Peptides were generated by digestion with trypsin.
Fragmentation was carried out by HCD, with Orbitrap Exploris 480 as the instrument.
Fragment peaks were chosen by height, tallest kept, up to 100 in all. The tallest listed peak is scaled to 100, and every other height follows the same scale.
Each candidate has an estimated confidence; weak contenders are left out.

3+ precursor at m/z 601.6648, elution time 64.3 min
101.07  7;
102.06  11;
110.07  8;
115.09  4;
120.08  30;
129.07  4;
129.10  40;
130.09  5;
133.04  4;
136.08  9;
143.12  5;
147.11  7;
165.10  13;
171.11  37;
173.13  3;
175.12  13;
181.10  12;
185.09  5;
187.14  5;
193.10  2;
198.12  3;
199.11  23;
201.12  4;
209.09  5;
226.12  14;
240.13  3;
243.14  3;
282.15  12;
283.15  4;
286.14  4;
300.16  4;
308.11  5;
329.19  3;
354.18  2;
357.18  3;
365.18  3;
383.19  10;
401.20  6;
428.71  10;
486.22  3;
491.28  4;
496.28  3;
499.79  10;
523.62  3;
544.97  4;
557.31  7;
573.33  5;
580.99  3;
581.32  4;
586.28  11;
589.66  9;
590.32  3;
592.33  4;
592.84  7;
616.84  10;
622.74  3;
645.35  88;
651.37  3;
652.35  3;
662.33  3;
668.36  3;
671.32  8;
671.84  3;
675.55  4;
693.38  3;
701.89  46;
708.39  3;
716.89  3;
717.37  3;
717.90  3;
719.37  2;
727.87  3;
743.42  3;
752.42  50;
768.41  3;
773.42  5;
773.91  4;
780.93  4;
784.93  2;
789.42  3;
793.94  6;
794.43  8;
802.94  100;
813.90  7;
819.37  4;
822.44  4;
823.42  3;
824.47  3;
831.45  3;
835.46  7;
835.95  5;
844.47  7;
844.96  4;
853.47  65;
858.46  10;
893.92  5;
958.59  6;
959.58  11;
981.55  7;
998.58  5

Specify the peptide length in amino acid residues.
16 residues.

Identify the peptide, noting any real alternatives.
PTTTIGSFPQTVELRR - confident

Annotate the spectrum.
101.07 -> imm Q | 102.06 -> imm E | 120.08 -> imm F | 171.11 -> a2 | 173.13 -> int TV-CO | 175.12 -> y1 | 181.10 -> b2-H2O | 198.12 -> int PQ-CO | 199.11 -> b2 | 201.12 -> int TV | 226.12 -> int PQ | 282.15 -> b3-H2O | 300.16 -> b3 | 383.19 -> b4-H2O | 401.20 -> b4 | 491.28 -> y8-NH3++ | 496.28 -> b5-H2O | 499.79 -> y8++ | 616.84 -> y10++ | 645.35 -> y11++ | 668.36 -> int PQTVEL | 693.38 -> y12-NH3++ | 701.89 -> y12++ | 743.42 -> y13-H2O++ | 752.42 -> y13++ | 793.94 -> y14-H2O++ | 794.43 -> y14-NH3++ | 802.94 -> y14++ | 844.47 -> y15-H2O++ | 844.96 -> y15-NH3++ | 853.47 -> y15++ | 981.55 -> y8-NH3 | 998.58 -> y8

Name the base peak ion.
The identity of the m/z 802.94 peak is y14++: the last 14 residues (TTIGSFPQTVELRR), charge 2+.

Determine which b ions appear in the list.
b2, b3 and b4.

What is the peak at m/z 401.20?
Ion b4 is the peak at m/z 401.20: the first 4 residues (PTTT), charge 1+.